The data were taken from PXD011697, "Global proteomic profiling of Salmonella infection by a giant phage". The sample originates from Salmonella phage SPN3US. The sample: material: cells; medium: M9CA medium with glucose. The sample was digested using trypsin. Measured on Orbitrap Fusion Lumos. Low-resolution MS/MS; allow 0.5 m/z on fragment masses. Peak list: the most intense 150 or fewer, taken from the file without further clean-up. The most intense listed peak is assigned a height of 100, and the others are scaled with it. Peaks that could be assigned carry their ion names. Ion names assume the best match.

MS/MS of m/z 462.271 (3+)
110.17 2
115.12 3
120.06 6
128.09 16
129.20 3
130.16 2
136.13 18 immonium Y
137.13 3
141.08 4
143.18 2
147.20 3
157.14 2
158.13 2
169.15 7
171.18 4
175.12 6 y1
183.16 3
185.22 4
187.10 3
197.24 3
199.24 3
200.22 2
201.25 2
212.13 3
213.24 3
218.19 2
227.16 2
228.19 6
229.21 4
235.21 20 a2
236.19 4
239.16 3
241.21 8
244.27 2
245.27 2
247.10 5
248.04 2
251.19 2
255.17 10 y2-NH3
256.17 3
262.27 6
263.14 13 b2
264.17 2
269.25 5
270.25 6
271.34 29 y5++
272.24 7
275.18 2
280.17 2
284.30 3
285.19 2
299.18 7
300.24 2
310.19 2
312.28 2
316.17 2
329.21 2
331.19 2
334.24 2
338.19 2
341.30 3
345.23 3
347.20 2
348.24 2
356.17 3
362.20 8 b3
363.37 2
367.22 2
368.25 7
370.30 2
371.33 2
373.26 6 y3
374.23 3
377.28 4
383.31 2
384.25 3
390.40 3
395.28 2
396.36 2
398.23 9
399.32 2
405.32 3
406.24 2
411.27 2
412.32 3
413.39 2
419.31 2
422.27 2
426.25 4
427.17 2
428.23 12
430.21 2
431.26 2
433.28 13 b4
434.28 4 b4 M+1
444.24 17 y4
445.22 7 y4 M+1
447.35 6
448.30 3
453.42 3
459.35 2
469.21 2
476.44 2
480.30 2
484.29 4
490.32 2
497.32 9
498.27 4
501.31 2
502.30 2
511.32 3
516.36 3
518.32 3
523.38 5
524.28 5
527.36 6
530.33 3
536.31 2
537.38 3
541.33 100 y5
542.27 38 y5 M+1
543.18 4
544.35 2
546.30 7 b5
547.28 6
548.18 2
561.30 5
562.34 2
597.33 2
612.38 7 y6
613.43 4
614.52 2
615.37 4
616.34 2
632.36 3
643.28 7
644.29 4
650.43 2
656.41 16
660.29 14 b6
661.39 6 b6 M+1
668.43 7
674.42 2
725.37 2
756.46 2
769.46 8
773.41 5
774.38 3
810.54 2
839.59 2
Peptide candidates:
- YVVALNLAPATPR: 99%
PTMs: none; Theoretical neutral mass: 1383.7874 Da; Explained intensity: 41%; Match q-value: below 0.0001